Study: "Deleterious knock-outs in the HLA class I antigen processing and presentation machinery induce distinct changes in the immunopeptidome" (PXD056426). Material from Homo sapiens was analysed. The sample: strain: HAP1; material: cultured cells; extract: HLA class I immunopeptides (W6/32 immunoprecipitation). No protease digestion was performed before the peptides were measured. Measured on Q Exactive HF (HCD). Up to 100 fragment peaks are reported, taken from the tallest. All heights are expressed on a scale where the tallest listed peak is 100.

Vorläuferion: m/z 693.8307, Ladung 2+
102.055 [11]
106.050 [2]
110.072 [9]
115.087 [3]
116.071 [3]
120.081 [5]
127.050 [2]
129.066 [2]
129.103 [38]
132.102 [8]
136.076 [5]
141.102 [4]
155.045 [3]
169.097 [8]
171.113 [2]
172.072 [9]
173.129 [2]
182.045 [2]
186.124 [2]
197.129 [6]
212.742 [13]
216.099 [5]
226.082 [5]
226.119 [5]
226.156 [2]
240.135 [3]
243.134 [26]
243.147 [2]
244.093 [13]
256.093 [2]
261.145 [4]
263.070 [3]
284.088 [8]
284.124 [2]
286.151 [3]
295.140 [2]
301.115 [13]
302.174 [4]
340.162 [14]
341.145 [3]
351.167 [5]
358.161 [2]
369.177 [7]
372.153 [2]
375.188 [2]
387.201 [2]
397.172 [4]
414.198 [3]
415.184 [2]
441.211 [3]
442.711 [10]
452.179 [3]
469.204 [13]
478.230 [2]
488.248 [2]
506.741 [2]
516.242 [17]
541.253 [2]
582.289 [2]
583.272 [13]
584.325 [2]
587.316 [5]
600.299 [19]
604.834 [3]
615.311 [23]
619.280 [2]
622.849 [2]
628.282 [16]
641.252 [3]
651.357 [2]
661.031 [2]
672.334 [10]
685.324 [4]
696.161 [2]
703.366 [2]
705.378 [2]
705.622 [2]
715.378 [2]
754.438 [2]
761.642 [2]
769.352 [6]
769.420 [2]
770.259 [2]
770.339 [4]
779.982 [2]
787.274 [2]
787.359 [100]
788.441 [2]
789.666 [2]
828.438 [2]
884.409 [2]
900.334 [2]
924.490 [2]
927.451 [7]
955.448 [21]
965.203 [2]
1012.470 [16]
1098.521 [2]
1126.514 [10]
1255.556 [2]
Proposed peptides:
1. RETEVGDPAGNEL - 99%
Modified residues: none | Elemental formula: C56H91N17O24 | Bond coverage: 11 of 12 | Measured neutral mass: 1385.647 Da
Fragment assignments: immonium E at 102.06, int. AG at 129.07, y1 at 132.10, int. PA-CO at 141.10, int. PA at 169.10, int. GN at 172.07, int. NE-CO at 216.10, int. NE-H2O at 226.08, int. PAG at 226.12, y2-H2O at 243.13, int. NE at 244.09, y2 at 261.15, int. DPA at 284.12, b2 at 286.15, int. GNE at 301.12, int. PAGN at 340.16, int. GDPA at 341.15, y3-NH3 at 358.16, int. VGDP at 369.18, int. AGNE at 372.15, y3 at 375.19, b3 at 387.20, y4-H2O at 414.20, y4-NH3 at 415.18, b8^2 at 442.71, int. PAGNE at 469.20, b9^2 at 478.23, a4 at 488.25, b10^2 at 506.74, b4 at 516.24, y6-H2O at 582.29, y6-NH3 at 583.27, a5 at 587.32, y6 at 600.30, b5 at 615.31, b12-H2O^2 at 619.28, b12^2 at 628.28, b6 at 672.33, b7-H2O at 769.35, b7-NH3 at 770.34, b7 at 787.36, b8 at 884.41, a9 at 927.45, b9 at 955.45, b10 at 1012.47, a11 at 1098.52, b11 at 1126.51, b12 at 1255.56